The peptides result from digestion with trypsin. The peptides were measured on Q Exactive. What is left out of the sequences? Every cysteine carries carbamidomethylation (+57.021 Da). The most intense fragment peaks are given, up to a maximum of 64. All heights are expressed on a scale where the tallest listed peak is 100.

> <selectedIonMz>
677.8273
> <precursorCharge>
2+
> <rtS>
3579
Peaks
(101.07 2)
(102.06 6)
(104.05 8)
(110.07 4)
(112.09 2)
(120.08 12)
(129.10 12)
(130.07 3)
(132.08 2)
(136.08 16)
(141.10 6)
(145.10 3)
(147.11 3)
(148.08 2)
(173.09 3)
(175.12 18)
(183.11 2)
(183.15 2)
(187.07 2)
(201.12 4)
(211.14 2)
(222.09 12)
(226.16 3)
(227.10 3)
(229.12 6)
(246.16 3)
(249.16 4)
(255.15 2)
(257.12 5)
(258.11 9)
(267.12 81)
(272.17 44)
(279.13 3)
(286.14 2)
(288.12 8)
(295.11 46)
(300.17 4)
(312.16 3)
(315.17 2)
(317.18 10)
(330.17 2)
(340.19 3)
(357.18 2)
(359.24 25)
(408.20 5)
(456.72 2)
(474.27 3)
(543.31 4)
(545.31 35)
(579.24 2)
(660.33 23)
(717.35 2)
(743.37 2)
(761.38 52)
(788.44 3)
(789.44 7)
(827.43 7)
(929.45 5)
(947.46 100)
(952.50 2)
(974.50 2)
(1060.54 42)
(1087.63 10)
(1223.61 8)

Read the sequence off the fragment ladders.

Precursor neutral mass is 1353.640 Da (m/z 677.8273, charge state 2+).

The y ladder begins at 19.018 (water plus a proton) and is read from the C-terminus:
y1 175.12: +156.10 = R
y2 246.16: +71.04 = A
y3 359.24: +113.08 = L/I
y4 474.27: +115.03 = D
y5 545.31: +71.04 = A
y6 660.33: +115.02 = D
y7 761.38: +101.05 = T
y8 947.46: +186.08 = W
y9 1060.54: +113.08 = L/I
y10 1223.61: +163.07 = Y
End of the y ladder to MH+: 131.04 = M

b series, read from the N-terminus, beginning at a proton (1.007):
b2 295.11: +294.10 = a gap that could be F + M(+15.99), or M + Y
b3 408.20: +113.09 = L/I

Calculated mass 1353.639 Da; matched peptide MYIWTDADLAR. Note that the steps do not separate L from I.

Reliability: near certain
Fragment assignments: y1 at 175.12, y2 at 246.16, y3 at 359.24, y4 at 474.27, y5 at 545.31, y6 at 660.33, y7 at 761.38, y8 at 947.46, y9 at 1060.54, y10 at 1223.61, b2 at 295.11, b3 at 408.20, y7-H2O at 743.37, y8-H2O at 929.45, a2 at 267.12, DA internal at 187.07, DL-CO internal at 201.12, DL internal at 229.12, TDA internal at 288.12, IW internal at 300.17, imm M at 104.05, imm R-NH3 at 112.09, imm Y at 136.08
Probably co-isolated: AGEVVETLKEFPELTDPR/3 at m/z 677.35, with b3 at 258.11, y2 at 272.17, b4 at 357.18, y7 at 827.43, y8 at 974.50